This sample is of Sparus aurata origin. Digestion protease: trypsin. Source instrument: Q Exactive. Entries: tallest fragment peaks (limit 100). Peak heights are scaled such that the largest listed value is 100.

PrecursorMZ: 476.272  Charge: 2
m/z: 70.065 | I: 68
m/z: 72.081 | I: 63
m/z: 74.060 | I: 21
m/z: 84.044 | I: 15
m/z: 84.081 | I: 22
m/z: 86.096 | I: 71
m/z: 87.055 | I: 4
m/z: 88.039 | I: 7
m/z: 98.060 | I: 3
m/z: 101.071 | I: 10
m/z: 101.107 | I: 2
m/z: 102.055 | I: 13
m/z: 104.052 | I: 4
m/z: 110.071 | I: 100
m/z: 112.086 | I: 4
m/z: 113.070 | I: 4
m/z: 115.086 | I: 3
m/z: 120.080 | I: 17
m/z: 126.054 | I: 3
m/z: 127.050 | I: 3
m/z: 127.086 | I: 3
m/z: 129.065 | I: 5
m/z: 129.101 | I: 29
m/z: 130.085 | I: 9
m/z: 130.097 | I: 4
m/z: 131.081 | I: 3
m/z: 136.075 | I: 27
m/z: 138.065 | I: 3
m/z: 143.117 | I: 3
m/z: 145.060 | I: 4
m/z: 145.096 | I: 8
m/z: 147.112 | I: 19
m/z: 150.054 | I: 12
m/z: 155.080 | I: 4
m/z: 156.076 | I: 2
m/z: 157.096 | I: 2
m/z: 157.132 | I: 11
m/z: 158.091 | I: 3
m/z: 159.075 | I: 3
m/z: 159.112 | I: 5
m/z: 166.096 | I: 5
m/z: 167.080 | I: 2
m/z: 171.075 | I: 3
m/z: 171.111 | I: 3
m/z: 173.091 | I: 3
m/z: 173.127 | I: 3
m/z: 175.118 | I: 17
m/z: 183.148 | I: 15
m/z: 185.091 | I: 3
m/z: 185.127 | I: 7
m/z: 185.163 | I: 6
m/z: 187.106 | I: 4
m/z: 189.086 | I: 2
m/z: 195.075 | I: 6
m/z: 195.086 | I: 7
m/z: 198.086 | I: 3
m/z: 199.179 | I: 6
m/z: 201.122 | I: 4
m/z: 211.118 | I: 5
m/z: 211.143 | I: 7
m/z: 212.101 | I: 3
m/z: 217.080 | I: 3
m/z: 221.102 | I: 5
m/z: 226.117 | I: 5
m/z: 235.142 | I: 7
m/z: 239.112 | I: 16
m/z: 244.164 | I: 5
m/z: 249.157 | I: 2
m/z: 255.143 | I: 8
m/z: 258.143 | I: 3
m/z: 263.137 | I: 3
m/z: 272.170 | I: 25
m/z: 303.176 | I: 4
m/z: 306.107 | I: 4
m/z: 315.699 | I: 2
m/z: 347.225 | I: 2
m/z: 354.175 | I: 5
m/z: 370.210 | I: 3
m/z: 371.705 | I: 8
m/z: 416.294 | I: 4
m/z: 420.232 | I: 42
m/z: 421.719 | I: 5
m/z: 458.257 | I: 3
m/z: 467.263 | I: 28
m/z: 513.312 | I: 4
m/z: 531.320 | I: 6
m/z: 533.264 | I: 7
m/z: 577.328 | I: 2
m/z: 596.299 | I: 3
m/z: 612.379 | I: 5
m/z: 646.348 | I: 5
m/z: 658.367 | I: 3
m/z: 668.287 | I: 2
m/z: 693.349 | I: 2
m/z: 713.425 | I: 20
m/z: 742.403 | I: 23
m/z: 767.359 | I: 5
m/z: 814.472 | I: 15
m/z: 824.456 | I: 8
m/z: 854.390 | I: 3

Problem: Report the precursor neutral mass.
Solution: 950.529 Da, the result of (m/z minus 1.00728) times 2.

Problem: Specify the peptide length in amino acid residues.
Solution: The peptide is 8 residues long.

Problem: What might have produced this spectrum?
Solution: HTTVQLPR [99%]

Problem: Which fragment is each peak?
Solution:
175.118 → y1
272.170 → y2
513.312 → y4
612.379 → y5
713.425 → y6
814.472 → y7
239.112 → b2
158.091 → y1-NH3
255.143 → y2-NH3
221.102 → b2-H2O
211.118 → a2
467.263 → parent-H2O²⁺
173.127 → internal-TV-CO
183.148 → internal-LP-CO
201.122 → internal-TV
211.143 → internal-LP
70.065 → Imm-P
72.081 → Imm-V
74.060 → Imm-T
84.044 → Imm-Q-NH3
86.096 → Imm-L/I
101.071 → Imm-Q
110.071 → Imm-H
112.086 → Imm-R-NH3

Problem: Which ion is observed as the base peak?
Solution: m/z 110.071 is assigned as Imm-H, that is, the immonium ion of histidine.

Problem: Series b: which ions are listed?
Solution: b2.

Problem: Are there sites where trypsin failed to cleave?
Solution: No, none.